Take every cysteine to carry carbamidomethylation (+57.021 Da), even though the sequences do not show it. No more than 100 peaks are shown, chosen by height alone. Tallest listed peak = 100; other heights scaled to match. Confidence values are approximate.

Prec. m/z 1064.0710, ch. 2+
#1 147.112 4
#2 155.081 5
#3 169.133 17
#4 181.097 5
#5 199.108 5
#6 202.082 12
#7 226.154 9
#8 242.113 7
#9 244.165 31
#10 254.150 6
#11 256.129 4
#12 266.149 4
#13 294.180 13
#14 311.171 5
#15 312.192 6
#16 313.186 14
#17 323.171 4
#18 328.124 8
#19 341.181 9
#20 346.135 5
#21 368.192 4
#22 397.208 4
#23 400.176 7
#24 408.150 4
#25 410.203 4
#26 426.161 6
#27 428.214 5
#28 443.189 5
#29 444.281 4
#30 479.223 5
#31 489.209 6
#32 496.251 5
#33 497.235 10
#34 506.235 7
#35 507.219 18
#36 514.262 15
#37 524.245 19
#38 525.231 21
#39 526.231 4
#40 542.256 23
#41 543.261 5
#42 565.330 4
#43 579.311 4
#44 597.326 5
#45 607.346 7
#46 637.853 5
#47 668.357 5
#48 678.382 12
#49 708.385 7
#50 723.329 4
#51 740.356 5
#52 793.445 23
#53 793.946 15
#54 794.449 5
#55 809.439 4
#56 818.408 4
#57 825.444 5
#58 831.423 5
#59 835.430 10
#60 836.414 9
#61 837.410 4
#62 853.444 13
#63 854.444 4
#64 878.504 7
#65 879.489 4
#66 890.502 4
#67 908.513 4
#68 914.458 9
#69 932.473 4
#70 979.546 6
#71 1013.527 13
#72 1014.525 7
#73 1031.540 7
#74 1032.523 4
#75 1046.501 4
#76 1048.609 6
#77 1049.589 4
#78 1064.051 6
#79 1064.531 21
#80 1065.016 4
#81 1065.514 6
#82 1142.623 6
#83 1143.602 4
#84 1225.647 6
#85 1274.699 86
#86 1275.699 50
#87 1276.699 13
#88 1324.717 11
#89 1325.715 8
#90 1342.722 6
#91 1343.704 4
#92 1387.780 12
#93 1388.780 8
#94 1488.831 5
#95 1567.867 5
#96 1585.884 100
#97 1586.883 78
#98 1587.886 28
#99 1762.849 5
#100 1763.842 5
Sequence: NSSGPVPTLPEGITVAYTVPK [99%]
Elemental formula: C96H155N23O31
Mass error: +0.7 ppm
Cleavages seen: 14 of 20
Species: Mus musculus
Observed mass: 2126.127 Da
Assignments:
  147.112 y_1
  155.081 internal GP
  181.097 internal PT-H2O
  199.108 internal PT
  202.082 b_2
  226.154 y_2-H2O
  242.113 internal SGP
  244.165 y_2
  254.150 internal GPV
  294.180 internal PVP
  312.192 internal PTL
  328.124 b_4-H2O
  341.181 internal SGPV
  346.135 b_4
  397.208 internal LPEG
  426.161 b_5-NH3
  443.189 b_5
  444.281 y_4
  514.262 a_6
  524.245 b_6-H2O
  525.231 b_6-NH3
  526.231 b_6-NH3 isotope
  542.256 b_6
  543.261 b_6 isotope
  597.326 internal PEGITV
  607.346 y_5
  637.853 y_12 2+
  678.382 y_6
  723.329 b_8-NH3
  740.356 b_8
  793.445 y_15 2+
  793.946 y_15 2+ isotope
  794.449 y_15 2+ 2nd isotope
  825.444 a_9
  835.430 b_9-H2O
  836.414 b_9-NH3
  837.410 b_9-NH3 isotope
  853.444 b_9
  854.444 b_9 isotope
  878.504 y_8
  1048.609 y_10
  1274.699 y_12
  1275.699 y_12 isotope
  1276.699 y_12 2nd isotope
  1387.780 y_13
  1388.780 y_13 isotope
  1488.831 y_14
  1567.867 y_15-H2O
  1585.884 y_15
  1586.883 y_15 isotope
  1587.886 y_15 2nd isotope

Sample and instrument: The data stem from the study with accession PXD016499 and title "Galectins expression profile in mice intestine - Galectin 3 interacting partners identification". The sample analysed here came from Mus musculus. Experimental condition: strain: C57BL/6; material: jejunum enterocytes. Digestion was done with trypsin. Method used for fragmentation: HCD.